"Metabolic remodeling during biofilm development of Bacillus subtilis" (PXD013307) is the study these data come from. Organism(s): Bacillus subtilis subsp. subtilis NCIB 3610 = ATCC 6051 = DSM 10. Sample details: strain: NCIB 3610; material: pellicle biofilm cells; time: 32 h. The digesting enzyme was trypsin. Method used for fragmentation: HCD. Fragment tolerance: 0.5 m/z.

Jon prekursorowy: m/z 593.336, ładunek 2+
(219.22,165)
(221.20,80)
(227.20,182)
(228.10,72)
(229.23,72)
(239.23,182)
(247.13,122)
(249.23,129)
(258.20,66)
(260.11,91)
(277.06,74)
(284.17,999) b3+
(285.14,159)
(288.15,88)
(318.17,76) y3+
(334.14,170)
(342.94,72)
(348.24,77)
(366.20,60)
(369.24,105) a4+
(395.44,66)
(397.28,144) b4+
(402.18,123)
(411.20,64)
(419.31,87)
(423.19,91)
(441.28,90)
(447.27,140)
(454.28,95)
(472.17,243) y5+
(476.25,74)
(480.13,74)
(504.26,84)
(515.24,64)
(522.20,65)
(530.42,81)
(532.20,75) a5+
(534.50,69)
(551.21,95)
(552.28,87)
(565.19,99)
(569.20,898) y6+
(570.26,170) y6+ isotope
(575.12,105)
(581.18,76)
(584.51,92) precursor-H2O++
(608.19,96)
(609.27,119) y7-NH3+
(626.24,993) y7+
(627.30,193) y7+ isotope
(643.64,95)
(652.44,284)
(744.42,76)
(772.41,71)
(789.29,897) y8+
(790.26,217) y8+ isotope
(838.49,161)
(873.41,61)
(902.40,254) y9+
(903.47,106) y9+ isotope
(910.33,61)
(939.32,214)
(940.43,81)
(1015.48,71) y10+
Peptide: GILLYGPPGNGK, 0.99
Monoisotopic mass: 1184.6554 Da | Intensity explained: 54% | Bond coverage: 7 of 11 | Source protein: Uncharacterized ATPase YjoB (yjoB, O34703) | Taxon: Bacillus subtilis | Observed mass: 1184.657 Da